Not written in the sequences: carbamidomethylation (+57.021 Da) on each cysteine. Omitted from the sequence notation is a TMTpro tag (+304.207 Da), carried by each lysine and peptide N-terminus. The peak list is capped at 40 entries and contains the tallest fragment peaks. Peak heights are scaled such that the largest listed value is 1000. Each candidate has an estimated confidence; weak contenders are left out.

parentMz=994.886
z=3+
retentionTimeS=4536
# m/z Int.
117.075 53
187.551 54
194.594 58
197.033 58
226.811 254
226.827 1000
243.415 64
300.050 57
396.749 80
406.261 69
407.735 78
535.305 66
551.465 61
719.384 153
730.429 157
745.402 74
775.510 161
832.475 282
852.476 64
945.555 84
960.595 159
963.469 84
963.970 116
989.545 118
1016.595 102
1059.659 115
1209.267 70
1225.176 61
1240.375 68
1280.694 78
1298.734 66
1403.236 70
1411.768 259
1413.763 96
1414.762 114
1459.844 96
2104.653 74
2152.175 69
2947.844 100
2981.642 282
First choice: TT(fo)PSIIAYTQDGETLVGQPAKR 85%; or another sequence or form 15%
Modified residues: formylation on T2; Chemical formula: C119[13C]14H218N30[15N]4O42; Intensity explained: 30%; Bond coverage: 11 of 21; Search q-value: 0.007
Peaks accounted for:
mz,ion
832.475,b5
775.510,y4
960.595,y6
730.429,y11++
719.384,b4
1059.659,y7
1016.595,b7
1459.844,y11
945.555,b6
1280.694,b9
406.261,b1
535.305,b2

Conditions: Proteolysis: trypsin. Instrument for these spectra: Orbitrap Fusion Lumos.